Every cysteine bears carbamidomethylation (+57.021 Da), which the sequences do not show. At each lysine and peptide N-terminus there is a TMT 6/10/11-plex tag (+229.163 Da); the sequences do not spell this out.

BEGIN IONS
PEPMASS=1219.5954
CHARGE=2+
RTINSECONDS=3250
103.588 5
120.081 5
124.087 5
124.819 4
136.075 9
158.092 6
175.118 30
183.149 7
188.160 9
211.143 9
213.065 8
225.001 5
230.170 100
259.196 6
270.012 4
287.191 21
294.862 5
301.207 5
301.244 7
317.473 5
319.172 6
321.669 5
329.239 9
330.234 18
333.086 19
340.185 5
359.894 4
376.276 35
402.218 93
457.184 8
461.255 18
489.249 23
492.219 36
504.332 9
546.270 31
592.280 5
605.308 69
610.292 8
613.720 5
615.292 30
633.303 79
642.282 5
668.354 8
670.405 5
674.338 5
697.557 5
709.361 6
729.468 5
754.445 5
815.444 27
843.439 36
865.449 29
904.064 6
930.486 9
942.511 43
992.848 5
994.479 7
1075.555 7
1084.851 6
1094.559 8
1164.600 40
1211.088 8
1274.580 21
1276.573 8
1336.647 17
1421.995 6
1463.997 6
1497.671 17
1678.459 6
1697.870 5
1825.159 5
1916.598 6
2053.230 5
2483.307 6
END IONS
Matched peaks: y1 +R at 175.118; y3 +GS at 319.172; y5 +TW(kyn) at 610.292; y6 +V at 709.361; y8 +GV at 865.449; y11 +AVE at 1164.600; y13 +GD at 1336.647; b1 +G at 287.191; b2 +D at 402.218; b3 +S at 489.249; b4 +G at 546.270; b5 +S at 633.303; b7 +PL at 843.439; b8 +V at 942.511; b11 +CGD at 1274.580; y1-NH3 at 158.092; y4-NH3 at 492.219; y5-H2O at 592.280; y10-H2O at 1075.555; b5-H2O at 615.292; a1 at 259.196; a3 at 461.255; a5 at 605.308; a7 at 815.444; prec-NH3^2 at 1211.088; int PL-CO at 183.149; int PL at 211.143; int CGD at 333.086; tag ion at 230.170
Interpretation: GDSGSPLVCGDAVEGVVTW(kyn)GSR
Confidence in the match: 0.90
Precursor error: +0.7 ppm
Share of listed intensity explained: 72%
Backbone bonds with an ion: 14 of 21
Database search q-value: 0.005
Organism: Mus musculus
Precursor neutral mass: 2437.176 Da
Order not fixed by the main ion series: P6-L7, G10-D11, A12-E14, G15-V16, T18-W19, G20-S21

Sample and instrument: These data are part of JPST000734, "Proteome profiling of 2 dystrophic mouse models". organism=Mus musculus. Sample conditions: strain: C57BL/6 background; material: tibialis anterior muscle; health: mixed: healthy and Duchenne muscular dystrophy models; time: 16 weeks of age; multiplexed genotypes: wild type, mdx, mdx52 (3 mice each); fraction: IEF fraction 09. Protease used: trypsin. The measurements used Q Exactive as the mass spectrometer and HCD for fragmentation.